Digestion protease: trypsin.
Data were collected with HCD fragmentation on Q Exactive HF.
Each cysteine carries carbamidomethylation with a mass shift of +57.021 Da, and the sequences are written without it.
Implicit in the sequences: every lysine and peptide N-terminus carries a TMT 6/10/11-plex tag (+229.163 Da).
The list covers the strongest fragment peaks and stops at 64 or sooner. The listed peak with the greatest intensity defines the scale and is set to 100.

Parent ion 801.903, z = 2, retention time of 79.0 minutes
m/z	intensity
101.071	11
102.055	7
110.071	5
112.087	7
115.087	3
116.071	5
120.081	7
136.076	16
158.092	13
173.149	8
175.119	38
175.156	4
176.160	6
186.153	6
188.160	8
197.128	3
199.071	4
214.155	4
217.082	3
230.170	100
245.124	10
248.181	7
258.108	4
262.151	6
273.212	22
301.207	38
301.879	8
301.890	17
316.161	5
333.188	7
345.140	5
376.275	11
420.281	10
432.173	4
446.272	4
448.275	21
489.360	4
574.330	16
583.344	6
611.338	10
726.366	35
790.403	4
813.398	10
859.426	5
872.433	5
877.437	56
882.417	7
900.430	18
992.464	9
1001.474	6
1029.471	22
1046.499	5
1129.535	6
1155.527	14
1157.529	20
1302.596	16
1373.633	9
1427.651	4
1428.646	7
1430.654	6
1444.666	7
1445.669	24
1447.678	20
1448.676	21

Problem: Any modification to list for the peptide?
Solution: No reportable modification.

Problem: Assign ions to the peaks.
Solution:
175.119,y1
262.151,y2
333.188,y3
446.272,y4
574.330,y5
790.403,y7
877.437,y8
992.464,y9
1155.527,y10
1302.596,y11
301.207,b1
448.275,b2
611.338,b3
726.366,b4
813.398,b5
900.430,b6
1029.471,b7
1157.529,b8
158.092,y1-NH3
245.124,y2-NH3
316.161,y3-NH3
859.426,y8-H2O
882.417,b6-H2O
273.212,a1
420.281,a2
583.344,a3
872.433,a6
1001.474,a7
1129.535,a8
199.071,int SE-H2O
217.082,int SE
258.108,int EQ
345.140,int SEQ
432.173,int SSEQ
101.071,imm(Q)
102.055,imm(E)
112.087,imm(R-NH3)
120.081,imm(F)
136.076,imm(Y)
230.170,tag ion

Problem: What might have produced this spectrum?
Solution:
1) AFYDSSEQIASR - near certain

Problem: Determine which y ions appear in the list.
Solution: y1, y2, y3, y4, y5, y7, y8, y9, y10 and y11.

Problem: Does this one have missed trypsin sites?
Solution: There are none.